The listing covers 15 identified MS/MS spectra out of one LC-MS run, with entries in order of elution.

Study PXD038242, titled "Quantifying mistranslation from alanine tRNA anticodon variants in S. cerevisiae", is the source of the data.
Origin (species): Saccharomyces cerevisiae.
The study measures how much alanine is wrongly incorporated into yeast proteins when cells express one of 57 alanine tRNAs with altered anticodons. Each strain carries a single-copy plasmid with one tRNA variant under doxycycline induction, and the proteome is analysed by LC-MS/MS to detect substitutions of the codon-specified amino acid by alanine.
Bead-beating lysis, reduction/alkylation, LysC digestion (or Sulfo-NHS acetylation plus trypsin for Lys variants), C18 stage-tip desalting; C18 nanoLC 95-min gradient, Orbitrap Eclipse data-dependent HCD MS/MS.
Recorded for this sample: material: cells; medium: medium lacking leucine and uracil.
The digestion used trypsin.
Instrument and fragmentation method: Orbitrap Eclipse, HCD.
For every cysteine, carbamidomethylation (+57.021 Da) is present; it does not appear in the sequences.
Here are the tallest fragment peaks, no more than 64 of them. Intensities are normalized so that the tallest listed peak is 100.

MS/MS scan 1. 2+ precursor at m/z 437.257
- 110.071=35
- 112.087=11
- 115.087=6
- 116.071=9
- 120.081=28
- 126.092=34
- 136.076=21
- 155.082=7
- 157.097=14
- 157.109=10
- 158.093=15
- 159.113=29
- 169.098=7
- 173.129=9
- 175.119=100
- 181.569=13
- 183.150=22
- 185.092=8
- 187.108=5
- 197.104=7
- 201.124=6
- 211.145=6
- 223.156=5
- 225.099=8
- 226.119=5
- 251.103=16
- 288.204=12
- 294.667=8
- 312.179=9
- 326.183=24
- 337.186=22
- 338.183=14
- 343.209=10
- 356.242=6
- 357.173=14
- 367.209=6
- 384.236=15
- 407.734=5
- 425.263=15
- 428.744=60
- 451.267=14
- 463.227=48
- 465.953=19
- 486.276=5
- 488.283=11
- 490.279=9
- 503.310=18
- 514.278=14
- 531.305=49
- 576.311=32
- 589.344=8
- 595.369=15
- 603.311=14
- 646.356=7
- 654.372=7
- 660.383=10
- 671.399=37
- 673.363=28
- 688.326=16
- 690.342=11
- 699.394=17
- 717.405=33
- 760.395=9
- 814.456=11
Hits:
1) RGAVFPAR | 99%
Calculated mass: 872.4981 Da | Observed mass: 872.499 Da
Assigned peaks: Imm-R-NH3 = 112.087 | Imm-F = 120.081 | y1-H2O = 157.109 | y1-NH3 = 158.093 | y1 = 175.119 | b2-NH3 = 197.104 | y3-NH3 = 326.183 | y3 = 343.209 | a4 = 356.242 | b4-NH3 = 367.209 | b4 = 384.236 | precursor-NH3++ = 428.744 | y4 = 490.279 | a5 = 503.310 | b5-NH3 = 514.278 | b5 = 531.305 | y5 = 589.344 | y6 = 660.383 | a7 = 671.399 | b7 = 699.394 | y7 = 717.405

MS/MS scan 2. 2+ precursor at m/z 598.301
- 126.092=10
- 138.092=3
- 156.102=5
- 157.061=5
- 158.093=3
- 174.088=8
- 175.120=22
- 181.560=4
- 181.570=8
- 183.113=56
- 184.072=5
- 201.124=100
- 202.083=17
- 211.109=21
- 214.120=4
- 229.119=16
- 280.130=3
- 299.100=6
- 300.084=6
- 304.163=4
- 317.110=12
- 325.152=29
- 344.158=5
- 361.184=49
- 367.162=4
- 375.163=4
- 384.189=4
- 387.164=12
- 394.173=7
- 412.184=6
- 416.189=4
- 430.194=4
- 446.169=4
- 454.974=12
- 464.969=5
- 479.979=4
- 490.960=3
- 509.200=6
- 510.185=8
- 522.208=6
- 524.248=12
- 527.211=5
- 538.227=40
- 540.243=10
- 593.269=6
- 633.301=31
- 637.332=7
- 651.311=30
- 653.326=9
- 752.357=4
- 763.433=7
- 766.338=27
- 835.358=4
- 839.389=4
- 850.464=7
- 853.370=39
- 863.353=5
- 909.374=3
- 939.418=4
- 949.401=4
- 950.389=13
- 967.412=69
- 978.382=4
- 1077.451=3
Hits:
1) GSNSSSSLLTSR | 90%
Calculated mass: 1194.5840 Da | Observed mass: 1194.587 Da
Assigned peaks: y1-NH3 = 158.093 | y1 = 175.120 | y7 = 763.433 | y8 = 850.464

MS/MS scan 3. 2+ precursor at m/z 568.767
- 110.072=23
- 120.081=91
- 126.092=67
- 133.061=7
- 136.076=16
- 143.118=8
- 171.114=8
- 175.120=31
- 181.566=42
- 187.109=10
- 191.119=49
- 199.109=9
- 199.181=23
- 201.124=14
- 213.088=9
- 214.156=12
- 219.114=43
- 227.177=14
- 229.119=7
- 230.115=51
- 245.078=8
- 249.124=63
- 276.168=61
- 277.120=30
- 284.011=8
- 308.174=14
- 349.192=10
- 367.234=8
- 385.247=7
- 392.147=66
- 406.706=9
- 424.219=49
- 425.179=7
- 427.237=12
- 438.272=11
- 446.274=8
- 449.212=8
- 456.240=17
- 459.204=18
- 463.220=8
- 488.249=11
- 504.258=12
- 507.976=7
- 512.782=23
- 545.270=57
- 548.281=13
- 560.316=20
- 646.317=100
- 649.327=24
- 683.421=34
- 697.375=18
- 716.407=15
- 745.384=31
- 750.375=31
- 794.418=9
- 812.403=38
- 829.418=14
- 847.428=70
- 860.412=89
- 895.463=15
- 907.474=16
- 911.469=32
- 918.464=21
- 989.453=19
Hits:
1) FEDVTGPDTR | 99%
Calculated mass: 1135.5146 Da | Observed mass: 1135.519 Da
Assigned peaks: Imm-F = 120.081 | y1 = 175.120 | a2 = 249.124 | y2 = 276.168 | b2 = 277.120 | b3 = 392.147 | y4 = 488.249 | y5 = 545.270 | y6 = 646.317 | y7 = 745.384 | y8 = 860.412 | y9 = 989.453

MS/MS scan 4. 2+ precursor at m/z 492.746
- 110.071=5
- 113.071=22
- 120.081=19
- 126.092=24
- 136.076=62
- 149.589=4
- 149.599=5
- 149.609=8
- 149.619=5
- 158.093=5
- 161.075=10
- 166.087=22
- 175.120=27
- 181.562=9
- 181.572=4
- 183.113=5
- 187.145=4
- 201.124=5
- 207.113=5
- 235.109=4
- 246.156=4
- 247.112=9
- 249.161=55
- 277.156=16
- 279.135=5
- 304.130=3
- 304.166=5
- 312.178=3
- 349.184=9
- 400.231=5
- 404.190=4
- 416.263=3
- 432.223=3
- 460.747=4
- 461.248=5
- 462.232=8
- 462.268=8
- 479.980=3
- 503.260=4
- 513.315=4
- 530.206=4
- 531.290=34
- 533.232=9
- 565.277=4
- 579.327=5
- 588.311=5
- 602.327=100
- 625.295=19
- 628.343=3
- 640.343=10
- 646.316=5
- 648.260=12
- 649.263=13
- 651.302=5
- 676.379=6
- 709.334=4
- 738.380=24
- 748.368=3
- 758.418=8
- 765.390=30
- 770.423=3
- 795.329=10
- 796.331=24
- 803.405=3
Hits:
1) VM[Oxidation]IYSAER | 99%
Calculated mass: 983.4746 Da | Observed mass: 983.477 Da
Assigned peaks: Imm-Y = 136.076 | y1-NH3 = 158.093 | y1 = 175.120 | b2-CH4SO = 183.113 | b2 = 247.112 | y2 = 304.166 | precursor-CH4SO++ = 460.747 | precursor-CH4SO++ M+1 = 461.248 | y4 = 462.232 | y5 = 625.295 | y6 = 738.380
Apparently also in the isolation window: GMFDENDR [z=2] - y3 = 404.190 | y4 = 533.232 | y5 = 648.260 | y6 = 795.329

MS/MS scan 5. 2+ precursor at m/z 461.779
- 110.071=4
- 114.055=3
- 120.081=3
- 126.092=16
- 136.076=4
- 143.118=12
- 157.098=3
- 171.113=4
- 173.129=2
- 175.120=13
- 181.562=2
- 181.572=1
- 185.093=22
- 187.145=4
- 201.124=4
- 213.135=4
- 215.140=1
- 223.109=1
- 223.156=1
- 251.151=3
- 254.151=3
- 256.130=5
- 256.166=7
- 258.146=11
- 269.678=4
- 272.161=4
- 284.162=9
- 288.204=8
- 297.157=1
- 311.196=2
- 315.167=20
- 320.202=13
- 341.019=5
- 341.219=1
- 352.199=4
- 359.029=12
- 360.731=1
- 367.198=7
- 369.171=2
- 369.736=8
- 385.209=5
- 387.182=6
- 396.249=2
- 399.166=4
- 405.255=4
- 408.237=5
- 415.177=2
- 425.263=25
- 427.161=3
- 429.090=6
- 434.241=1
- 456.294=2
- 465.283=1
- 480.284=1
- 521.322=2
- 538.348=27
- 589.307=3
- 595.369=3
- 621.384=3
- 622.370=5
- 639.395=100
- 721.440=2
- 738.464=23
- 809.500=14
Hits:
1) [Acetyl]-AAVTLHLR | 99%
Calculated mass: 921.5396 Da | Observed mass: 921.543 Da
Assigned peaks: Imm-H = 110.071 | b1 = 114.055 | internal-AV-CO = 143.118 | a2 = 157.098 | internal-AV = 171.113 | internal-VT-CO = 173.129 | y1 = 175.120 | b2 = 185.093 | internal-TL-CO = 187.145 | internal-VT = 201.124 | internal-TL = 215.140 | internal-LH-CO = 223.156 | internal-LH = 251.151 | internal-AVT-H2O = 254.151 | a3 = 256.166 | y4++ = 269.678 | internal-AVT = 272.161 | b3 = 284.162 | y2 = 288.204 | y5-H2O++ = 311.196 | y5++ = 320.202 | internal-TLH = 352.199 | y6-H2O++ = 360.731 | b4-H2O = 367.198 | y6++ = 369.736 | b4 = 385.209 | y7-H2O++ = 396.249 | y7++ = 405.255 | y3-NH3 = 408.237 | y3 = 425.263 | internal-TLHL = 465.283 | b5-H2O = 480.284 | y4-NH3 = 521.322 | y4 = 538.348 | y5-H2O = 621.384 | y5-NH3 = 622.370 | y5 = 639.395 | y6-NH3 = 721.440 | y6 = 738.464 | y7 = 809.500

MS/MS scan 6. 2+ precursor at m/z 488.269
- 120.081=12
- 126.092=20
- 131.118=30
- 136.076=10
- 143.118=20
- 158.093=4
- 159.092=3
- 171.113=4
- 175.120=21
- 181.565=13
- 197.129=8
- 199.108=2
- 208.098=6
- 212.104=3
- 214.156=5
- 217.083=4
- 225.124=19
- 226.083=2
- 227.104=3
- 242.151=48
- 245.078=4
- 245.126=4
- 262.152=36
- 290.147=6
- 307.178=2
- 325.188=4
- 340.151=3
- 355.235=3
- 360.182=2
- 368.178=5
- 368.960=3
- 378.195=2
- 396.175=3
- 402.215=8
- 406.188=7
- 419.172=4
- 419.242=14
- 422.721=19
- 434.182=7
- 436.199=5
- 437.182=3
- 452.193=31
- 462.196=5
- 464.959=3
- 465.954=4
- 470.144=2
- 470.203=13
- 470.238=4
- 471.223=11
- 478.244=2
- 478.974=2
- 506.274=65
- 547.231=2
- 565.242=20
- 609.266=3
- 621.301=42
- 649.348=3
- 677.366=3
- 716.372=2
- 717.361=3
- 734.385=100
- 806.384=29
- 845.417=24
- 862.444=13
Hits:
1) LQLDSPFR | 99%
Calculated mass: 974.5185 Da | Observed mass: 974.523 Da
Assigned peaks: Imm-F = 120.081 | y1-NH3 = 158.093 | y1 = 175.120 | a2 = 214.156 | b2-NH3 = 225.124 | b2 = 242.151 | y4-NH3++ = 245.126 | b3 = 355.235 | y3-NH3 = 402.215 | y3 = 419.242 | y7-H2O++ = 422.721 | y4 = 506.274 | y5 = 621.301 | y6-H2O = 716.372 | y6-NH3 = 717.361 | y6 = 734.385 | y7-NH3 = 845.417 | y7 = 862.444

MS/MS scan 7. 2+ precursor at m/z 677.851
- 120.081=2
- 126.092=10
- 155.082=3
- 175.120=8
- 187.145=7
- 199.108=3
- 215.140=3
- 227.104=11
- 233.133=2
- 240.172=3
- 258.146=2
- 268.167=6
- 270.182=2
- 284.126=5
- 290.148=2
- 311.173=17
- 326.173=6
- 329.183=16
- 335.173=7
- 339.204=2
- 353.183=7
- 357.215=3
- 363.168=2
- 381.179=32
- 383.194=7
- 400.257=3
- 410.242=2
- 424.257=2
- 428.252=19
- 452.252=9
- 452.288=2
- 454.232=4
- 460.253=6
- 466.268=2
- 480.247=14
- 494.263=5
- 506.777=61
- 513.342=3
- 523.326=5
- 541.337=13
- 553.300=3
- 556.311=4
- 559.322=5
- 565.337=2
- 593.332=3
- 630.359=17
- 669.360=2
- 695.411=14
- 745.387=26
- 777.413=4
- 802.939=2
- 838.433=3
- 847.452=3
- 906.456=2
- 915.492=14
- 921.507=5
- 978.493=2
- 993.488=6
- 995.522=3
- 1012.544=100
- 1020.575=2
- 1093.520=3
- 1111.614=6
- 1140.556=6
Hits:
1) TLFSESSISLDR | 90%
Calculated mass: 1353.6776 Da | Observed mass: 1353.687 Da
Assigned peaks: Imm-F = 120.081 | y1 = 175.120 | a2 = 187.145 | b2 = 215.140 | y2 = 290.148 | y7 = 777.413 | y8 = 906.456 | y9 = 993.488 | y10 = 1140.556

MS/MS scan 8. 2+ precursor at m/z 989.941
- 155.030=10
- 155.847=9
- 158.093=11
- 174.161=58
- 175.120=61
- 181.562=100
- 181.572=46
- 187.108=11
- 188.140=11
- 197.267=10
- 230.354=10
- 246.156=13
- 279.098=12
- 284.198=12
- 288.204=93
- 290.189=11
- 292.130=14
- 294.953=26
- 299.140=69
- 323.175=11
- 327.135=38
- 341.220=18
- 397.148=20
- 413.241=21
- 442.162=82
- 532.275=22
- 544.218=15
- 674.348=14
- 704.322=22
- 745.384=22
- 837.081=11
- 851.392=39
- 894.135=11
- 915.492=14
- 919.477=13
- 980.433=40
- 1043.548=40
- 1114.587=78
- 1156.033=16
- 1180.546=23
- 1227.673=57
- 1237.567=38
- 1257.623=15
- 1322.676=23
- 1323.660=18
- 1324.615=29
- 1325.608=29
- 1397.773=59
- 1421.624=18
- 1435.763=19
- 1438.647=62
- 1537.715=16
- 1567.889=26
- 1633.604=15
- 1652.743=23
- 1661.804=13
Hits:
1) YYDVNSGSIEFGDEDIR | 99%
Calculated mass: 1977.8592 Da | Observed mass: 1977.867 Da
Assigned peaks: y1-NH3 = 158.093 | y1 = 175.120 | internal-YD = 279.098 | y2 = 288.204 | a2 = 299.140 | b2 = 327.135 | b3 = 442.162 | y4 = 532.275 | y6 = 704.322 | y7 = 851.392 | y8 = 980.433 | y10 = 1180.546 | y11 = 1237.567 | y12 = 1324.615 | y12 M+1 = 1325.608 | y13-NH3 = 1421.624 | y13 = 1438.647 | y14 = 1537.715 | y15 = 1652.743

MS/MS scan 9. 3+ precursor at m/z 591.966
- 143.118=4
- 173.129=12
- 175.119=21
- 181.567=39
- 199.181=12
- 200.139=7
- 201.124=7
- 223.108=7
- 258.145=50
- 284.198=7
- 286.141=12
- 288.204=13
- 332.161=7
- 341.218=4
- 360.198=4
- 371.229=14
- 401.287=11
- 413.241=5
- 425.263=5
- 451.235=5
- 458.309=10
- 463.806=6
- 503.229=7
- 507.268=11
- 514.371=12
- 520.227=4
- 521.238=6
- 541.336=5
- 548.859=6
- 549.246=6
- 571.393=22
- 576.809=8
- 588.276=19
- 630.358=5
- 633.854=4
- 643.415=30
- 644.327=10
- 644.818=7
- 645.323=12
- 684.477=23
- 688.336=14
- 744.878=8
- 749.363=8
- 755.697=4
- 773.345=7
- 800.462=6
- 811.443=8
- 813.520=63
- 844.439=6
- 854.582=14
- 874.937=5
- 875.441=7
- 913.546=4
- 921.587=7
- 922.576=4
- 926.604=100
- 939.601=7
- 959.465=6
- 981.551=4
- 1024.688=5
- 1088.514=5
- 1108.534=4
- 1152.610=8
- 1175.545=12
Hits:
1) DGILSISEDSLHFANR | 99%
Calculated mass: 1772.8693 Da | Observed mass: 1772.876 Da
Assigned peaks: y1 = 175.119 | a3 = 258.145 | internal-GIL = 284.198 | b3 = 286.141 | y3 = 360.198 | internal-GILS = 371.229 | y4 = 507.268 | y10++ = 588.276 | y5 = 644.327 | y11++ = 644.818 | y12++ = 688.336 | y13++ = 744.878 | y7 = 844.439 | y8 = 959.465 | y9 = 1088.514 | y10 = 1175.545

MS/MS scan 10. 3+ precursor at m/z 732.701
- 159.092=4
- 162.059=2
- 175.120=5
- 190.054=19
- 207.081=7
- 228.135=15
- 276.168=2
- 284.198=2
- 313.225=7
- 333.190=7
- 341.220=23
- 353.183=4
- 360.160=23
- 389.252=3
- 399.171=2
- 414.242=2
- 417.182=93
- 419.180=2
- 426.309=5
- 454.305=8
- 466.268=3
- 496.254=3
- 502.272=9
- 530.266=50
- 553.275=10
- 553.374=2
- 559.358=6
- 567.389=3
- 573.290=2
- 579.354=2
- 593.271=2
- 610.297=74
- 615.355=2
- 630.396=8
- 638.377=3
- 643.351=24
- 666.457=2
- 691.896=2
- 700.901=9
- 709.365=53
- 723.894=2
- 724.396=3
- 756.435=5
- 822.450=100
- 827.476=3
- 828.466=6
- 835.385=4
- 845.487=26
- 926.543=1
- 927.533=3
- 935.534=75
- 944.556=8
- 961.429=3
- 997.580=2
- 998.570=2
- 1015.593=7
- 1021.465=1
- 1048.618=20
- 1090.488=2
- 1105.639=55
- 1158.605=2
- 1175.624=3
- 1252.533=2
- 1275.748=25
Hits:
1) IGSSVEFDWCAVNTAK[Acetyl]TLR | 90%
Calculated mass: 2195.0681 Da | Observed mass: 2195.081 Da
Assigned peaks: Imm-W = 159.092 | y1 = 175.120 | y3 = 389.252 | y7-H2O++ = 414.242 | y4 = 559.358 | b6 = 573.290 | y5 = 630.396 | y7-H2O = 827.476 | y7-NH3 = 828.466 | b8 = 835.385 | y7 = 845.487 | y8-H2O = 926.543 | y8-NH3 = 927.533 | y8 = 944.556 | y9-H2O = 997.580 | y9-NH3 = 998.570 | y9 = 1015.593 | b9 = 1021.465 | y10-NH3 = 1158.605 | y10 = 1175.624 | b11 = 1252.533

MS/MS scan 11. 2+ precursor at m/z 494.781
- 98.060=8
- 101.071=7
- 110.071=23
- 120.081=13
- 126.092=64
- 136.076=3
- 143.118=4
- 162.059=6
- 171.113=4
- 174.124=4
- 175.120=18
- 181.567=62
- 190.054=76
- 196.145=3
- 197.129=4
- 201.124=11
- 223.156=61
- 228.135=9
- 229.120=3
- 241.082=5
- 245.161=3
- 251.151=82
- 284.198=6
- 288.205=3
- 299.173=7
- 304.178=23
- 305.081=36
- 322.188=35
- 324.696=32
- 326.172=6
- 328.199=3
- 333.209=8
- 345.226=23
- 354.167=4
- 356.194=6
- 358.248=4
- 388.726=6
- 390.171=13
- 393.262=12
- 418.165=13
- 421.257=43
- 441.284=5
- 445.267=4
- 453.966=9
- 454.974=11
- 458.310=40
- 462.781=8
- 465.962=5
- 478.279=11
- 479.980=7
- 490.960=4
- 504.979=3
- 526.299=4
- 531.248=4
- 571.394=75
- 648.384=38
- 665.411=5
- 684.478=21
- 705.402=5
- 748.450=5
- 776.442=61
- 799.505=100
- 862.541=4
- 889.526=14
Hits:
1) [Acetyl]-M[Oxidation]DIILGIR | 99%
Calculated mass: 987.5423 Da | Observed mass: 987.547 Da
Assigned peaks: a1 = 162.059 | y1 = 175.120 | b1 = 190.054 | b2-CH4SO = 241.082 | internal-ILG = 284.198 | y2 = 288.205 | b2 = 305.081 | y3-NH3 = 328.199 | y3 = 345.226 | b3-CH4SO = 354.167 | a3 = 390.171 | b3 = 418.165 | y4-NH3 = 441.284 | y4 = 458.310 | precursor-CH4SO++ = 462.781 | b4 = 531.248 | y5 = 571.394 | y6 = 684.478 | y7 = 799.505

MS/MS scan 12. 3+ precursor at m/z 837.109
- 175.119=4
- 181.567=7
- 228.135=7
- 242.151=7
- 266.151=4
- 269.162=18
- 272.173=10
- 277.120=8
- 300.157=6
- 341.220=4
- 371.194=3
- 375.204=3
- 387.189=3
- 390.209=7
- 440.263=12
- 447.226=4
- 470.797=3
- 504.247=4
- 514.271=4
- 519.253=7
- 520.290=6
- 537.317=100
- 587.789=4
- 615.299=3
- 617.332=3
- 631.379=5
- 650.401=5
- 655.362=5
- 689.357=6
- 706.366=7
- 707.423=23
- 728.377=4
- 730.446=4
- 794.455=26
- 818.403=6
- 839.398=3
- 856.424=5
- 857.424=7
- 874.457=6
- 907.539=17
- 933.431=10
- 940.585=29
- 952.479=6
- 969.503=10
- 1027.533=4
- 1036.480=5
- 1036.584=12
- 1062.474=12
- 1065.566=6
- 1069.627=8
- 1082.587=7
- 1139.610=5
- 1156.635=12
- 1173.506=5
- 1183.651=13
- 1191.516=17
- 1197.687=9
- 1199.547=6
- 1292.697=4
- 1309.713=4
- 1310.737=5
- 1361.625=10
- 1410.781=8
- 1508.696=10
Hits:
1) VHNANGISQDYLQEPLVELLTR | 90%
Calculated mass: 2508.2973 Da | Observed mass: 2508.305 Da
Assigned peaks: y1 = 175.119 | y8++ = 470.797 | y5 = 631.379 | b7 = 706.366 | y6 = 730.446 | y8 = 940.585 | b10 = 1036.480 | y9 = 1069.627 | y10 = 1197.687 | b11 = 1199.547

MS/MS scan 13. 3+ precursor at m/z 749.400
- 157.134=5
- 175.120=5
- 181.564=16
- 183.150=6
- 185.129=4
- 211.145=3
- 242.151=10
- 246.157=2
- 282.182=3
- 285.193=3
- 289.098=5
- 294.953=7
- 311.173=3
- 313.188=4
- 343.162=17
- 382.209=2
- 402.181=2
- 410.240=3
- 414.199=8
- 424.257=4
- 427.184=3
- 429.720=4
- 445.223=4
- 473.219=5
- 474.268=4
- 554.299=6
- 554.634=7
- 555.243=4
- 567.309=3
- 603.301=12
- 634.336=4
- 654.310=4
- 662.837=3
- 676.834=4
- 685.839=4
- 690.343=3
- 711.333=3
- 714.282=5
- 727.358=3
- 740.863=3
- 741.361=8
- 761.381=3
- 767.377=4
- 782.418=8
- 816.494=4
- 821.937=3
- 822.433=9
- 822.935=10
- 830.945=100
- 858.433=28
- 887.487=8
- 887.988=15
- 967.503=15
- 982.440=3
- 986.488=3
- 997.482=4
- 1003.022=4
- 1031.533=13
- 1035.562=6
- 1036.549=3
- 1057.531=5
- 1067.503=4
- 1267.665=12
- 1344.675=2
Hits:
1) ALGACIPPISFFSSLRPQER | 90%
Calculated mass: 2245.1678 Da | Observed mass: 2245.178 Da
Assigned peaks: a2 = 157.134 | y1 = 175.120 | internal-IP-CO = 183.150 | b2 = 185.129 | internal-IP = 211.145 | b3 = 242.151 | a4 = 285.193 | internal-GAC = 289.098 | b4 = 313.188 | internal-LGAC = 402.181 | a5 = 445.223 | b5 = 473.219 | y13++ = 782.418 | y14-H2O++ = 821.937 | y14-NH3++ = 822.433 | y14-NH3++ M+1 = 822.935 | y14++ = 830.945 | y15++ = 887.487 | y15++ M+1 = 887.988 | y16++ = 967.503 | y17++ = 1003.022 | y18++ = 1031.533

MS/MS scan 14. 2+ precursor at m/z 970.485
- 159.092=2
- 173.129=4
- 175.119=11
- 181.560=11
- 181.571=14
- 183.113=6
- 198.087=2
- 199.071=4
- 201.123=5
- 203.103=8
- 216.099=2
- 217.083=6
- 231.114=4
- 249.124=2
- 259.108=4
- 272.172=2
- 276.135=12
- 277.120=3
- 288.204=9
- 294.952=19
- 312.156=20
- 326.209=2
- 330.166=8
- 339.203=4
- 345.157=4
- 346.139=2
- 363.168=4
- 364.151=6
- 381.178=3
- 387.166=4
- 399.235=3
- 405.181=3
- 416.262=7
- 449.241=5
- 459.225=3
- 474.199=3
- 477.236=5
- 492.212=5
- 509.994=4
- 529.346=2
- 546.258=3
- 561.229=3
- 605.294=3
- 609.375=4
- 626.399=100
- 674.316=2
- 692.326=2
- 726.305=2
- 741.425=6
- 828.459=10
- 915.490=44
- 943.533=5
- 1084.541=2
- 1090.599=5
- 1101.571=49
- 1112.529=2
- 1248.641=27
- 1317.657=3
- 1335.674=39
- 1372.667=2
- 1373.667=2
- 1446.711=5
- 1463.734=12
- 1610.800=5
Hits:
1) LSEFQSFWSSDPLQIR | 99%
Calculated mass: 1938.9476 Da | Observed mass: 1938.955 Da
Assigned peaks: Imm-W = 159.092 | a2 = 173.129 | y1 = 175.119 | b2-H2O = 183.113 | internal-QS-H2O = 198.087 | internal-SE-H2O = 199.071 | b2 = 201.123 | internal-QS = 216.099 | internal-SE = 217.083 | internal-EF-CO = 249.124 | internal-EF-H2O = 259.108 | internal-FQ = 276.135 | internal-EF = 277.120 | y2 = 288.204 | b3-H2O = 312.156 | b3 = 330.166 | internal-PLQ = 339.203 | internal-FQS-H2O = 345.157 | internal-SEF-H2O = 346.139 | internal-FQS = 363.168 | internal-SEF = 364.151 | y3-NH3 = 399.235 | y3 = 416.262 | y8-H2O++ = 449.241 | b4-H2O = 459.225 | b4 = 477.236 | internal-SEFQ = 492.212 | y4 = 529.346 | b5 = 605.294 | y5-NH3 = 609.375 | y5 = 626.399 | b6-H2O = 674.316 | b6 = 692.326 | y6 = 741.425 | y7 = 828.459 | y8 = 915.490 | y9-NH3 = 1084.541 | y9 = 1101.571 | y10 = 1248.641 | y11-H2O = 1317.657 | y11 = 1335.674 | y12-NH3 = 1446.711 | y12 = 1463.734 | y13 = 1610.800

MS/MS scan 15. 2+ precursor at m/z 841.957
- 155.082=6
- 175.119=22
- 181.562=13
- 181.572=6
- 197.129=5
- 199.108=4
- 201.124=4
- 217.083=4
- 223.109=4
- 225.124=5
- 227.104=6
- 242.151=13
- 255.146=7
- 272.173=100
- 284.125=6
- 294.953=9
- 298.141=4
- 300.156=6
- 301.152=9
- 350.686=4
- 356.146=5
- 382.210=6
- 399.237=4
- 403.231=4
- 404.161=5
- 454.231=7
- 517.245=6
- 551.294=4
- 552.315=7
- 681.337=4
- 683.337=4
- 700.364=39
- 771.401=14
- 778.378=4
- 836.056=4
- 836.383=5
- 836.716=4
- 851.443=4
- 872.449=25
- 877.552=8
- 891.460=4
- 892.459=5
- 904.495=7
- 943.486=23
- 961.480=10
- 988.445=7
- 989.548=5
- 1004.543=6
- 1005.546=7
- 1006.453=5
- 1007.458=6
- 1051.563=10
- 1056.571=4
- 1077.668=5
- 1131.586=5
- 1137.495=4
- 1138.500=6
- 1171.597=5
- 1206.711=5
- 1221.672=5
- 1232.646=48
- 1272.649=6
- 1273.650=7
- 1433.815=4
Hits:
1) SYPEESLYVLLITR | 90%
Calculated mass: 1681.8927 Da | Observed mass: 1681.899 Da
Assigned peaks: y1 = 175.119 | a2 = 223.109 | y7 = 877.552 | y9 = 1077.668 | y10 = 1206.711